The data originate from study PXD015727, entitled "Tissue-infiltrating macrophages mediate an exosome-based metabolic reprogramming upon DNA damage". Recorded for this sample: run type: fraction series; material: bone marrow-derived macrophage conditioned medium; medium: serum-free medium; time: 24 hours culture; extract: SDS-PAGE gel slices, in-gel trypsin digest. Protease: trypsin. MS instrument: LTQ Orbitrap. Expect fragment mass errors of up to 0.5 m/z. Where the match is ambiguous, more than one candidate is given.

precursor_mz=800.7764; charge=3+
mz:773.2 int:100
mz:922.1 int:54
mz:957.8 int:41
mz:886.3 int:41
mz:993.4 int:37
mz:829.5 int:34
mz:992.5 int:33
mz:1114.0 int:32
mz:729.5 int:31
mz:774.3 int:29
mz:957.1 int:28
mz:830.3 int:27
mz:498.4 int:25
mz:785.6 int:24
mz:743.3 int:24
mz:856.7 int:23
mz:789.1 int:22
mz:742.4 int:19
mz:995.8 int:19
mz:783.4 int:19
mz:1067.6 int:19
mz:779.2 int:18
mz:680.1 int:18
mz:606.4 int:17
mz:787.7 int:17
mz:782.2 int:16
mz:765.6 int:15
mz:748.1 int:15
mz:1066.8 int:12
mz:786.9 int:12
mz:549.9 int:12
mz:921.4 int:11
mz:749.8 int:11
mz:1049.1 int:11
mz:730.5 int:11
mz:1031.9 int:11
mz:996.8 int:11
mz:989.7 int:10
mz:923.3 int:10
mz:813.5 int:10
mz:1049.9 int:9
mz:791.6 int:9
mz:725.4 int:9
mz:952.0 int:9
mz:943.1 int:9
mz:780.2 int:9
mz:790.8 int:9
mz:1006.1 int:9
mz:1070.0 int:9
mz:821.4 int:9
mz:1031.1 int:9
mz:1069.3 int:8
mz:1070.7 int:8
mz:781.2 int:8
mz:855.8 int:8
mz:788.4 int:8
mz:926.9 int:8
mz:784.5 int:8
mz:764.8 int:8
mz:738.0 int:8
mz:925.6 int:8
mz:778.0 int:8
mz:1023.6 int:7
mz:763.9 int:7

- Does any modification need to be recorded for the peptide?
  No modifications to list.

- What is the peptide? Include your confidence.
  1. SSELAAALLSVFLERAEDLPLR, probability 99%

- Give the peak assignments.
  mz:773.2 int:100 y13^2
mz:922.1 int:54 ?
mz:957.8 int:41 ?
mz:886.3 int:41 y15^2
mz:993.4 int:37 ?
mz:829.5 int:34 y14^2
mz:992.5 int:33 y18^2
mz:1114.0 int:32 y20^2 or b21^2
mz:729.5 int:31 y12^2
mz:774.3 int:29 ?
mz:957.1 int:28 y17^2
mz:830.3 int:27 ?
mz:498.4 int:25 y4
mz:785.6 int:24 ?
mz:743.3 int:24 b8
mz:856.7 int:23 b9
mz:789.1 int:22 ?
mz:742.4 int:19 y6
mz:995.8 int:19 ?
mz:783.4 int:19 ?
mz:1067.6 int:19 ?
mz:779.2 int:18 ?
mz:680.1 int:18 y11^2
mz:606.4 int:17 ?
mz:787.7 int:17 ?
mz:782.2 int:16 ?
mz:765.6 int:15 ?
mz:748.1 int:15 ?
mz:1066.8 int:12 ?
mz:786.9 int:12 ?
mz:549.9 int:12 ?
mz:921.4 int:11 ?
mz:749.8 int:11 ?
mz:1049.1 int:11 ?
mz:730.5 int:11 ?
mz:1031.9 int:11 ?
mz:996.8 int:11 ?
mz:989.7 int:10 ?
mz:923.3 int:10 ?
mz:813.5 int:10 y7
mz:1049.9 int:9 ?
mz:791.6 int:9 ?
mz:725.4 int:9 b8-H2O or y6-NH3
mz:952.0 int:9 b18^2
mz:943.1 int:9 ?
mz:780.2 int:9 ?
mz:790.8 int:9 ?
mz:1006.1 int:9 ?
mz:1070.0 int:9 ?
mz:821.4 int:9 ?
mz:1031.1 int:9 ?
mz:1069.3 int:8 ?
mz:1070.7 int:8 ?
mz:781.2 int:8 ?
mz:855.8 int:8 ?
mz:788.4 int:8 ?
mz:926.9 int:8 ?
mz:784.5 int:8 ?
mz:764.8 int:8 ?
mz:738.0 int:8 ?
mz:925.6 int:8 b10-H2O
mz:778.0 int:8 ?
mz:1023.6 int:7 ?
mz:763.9 int:7 y13-H2O^2

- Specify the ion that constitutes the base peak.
  The ion observed at m/z 773.2 is y13^2. It represents the last 13 residues (SVFLERAEDLPLR), charge 2+.

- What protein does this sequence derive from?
  Extended synaptotagmin-1 (Esyt1, Q3U7R1), residues 779 to 800.